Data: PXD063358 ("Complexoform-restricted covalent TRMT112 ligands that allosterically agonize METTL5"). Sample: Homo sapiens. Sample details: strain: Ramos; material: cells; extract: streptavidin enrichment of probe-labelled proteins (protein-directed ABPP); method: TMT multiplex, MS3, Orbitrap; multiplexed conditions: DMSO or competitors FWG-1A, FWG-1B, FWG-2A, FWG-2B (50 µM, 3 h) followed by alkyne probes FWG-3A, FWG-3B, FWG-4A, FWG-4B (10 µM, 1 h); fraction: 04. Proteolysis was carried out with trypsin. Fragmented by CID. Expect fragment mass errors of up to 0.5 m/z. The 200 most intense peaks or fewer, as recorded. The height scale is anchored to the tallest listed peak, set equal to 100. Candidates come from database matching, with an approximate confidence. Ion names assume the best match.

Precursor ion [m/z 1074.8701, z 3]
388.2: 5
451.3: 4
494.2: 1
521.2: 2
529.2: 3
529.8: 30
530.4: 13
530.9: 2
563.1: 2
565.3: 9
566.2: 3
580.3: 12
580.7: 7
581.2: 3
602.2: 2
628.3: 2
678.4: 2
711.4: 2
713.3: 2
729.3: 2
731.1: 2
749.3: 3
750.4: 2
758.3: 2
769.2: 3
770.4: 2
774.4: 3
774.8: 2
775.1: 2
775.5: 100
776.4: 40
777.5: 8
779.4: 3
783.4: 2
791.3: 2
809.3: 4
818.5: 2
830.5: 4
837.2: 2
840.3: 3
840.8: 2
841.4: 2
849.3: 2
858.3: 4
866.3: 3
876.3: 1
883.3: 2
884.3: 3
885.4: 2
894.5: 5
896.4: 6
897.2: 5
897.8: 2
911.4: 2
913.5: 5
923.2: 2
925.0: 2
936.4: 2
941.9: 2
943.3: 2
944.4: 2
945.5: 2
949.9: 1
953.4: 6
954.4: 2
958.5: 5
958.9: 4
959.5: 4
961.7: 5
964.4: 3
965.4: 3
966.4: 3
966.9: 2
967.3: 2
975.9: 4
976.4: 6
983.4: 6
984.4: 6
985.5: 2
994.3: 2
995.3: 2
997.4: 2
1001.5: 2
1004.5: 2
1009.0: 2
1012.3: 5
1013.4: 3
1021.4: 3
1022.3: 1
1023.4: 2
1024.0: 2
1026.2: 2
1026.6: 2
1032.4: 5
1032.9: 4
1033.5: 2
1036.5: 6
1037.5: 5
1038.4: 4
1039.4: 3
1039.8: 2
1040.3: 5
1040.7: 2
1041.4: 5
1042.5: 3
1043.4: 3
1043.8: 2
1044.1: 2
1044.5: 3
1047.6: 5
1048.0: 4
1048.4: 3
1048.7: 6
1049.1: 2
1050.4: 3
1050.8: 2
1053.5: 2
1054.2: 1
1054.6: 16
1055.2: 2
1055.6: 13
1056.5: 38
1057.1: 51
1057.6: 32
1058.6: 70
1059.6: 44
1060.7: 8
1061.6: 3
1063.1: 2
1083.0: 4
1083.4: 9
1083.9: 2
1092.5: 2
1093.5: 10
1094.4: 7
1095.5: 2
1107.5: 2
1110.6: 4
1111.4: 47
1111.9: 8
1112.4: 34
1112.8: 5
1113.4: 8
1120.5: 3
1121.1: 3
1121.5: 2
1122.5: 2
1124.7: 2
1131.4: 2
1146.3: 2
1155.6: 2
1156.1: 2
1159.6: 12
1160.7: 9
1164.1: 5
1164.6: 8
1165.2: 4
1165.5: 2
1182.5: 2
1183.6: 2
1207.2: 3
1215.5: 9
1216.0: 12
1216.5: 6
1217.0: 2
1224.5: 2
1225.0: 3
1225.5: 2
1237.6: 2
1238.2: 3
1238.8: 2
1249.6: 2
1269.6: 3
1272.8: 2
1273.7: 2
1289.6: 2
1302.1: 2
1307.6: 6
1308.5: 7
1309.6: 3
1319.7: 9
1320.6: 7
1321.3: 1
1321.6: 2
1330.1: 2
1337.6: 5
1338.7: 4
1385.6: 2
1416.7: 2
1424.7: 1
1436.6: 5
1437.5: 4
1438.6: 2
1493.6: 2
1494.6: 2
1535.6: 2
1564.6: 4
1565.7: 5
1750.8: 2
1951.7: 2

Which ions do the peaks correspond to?
451.3	y1+ +K[TMTpro]
565.3	y2+ +N
678.4	y3+ +I
775.5	y4+ +P
961.7	y6+ +SV
1058.6	y7+ +P
529.8	y7++
1159.6	y8+ +T
580.3	y8++
958.5	y16++
1057.1	y18++ +PV
1120.5	y20++ +GA
1164.1	y21++ +S
1302.1	y23++ +EF
749.3	b6+
896.4	b7+ +F
983.4	b8+ +S
1040.3	b9+ +G
1111.4	b10+ +A
1307.6	b12+ +PV
1436.6	b13+ +E
1564.6	b15+ +GA
1750.8	b17+ +GE
975.9	b19++ +EA
1032.4	b20++ +L
1131.4	b22++ +TP
1093.5	b10-H2O+
1215.5	b24-H2O++
1111.9	y20-H2O++ or y20-NH3++
566.2	y2+ M+1
750.4	b6+ M+1
776.4	y4+ M+1
1059.6	y7+ M+1
1094.4	b10-H2O+ M+1
1160.7	y8+ M+1
1437.5	b13+ M+1

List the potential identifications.
1. VEFDEEFSGAPVEGAGEEALTPSVPINK[TMTpro] (0.99)

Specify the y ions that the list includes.
y1, y2, y3, y4, y6, y7, y8, y16, y18, y20, y21 and y23.

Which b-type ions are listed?
b6, b7, b8, b9, b10, b12, b13, b15, b17, b19, b20 and b22.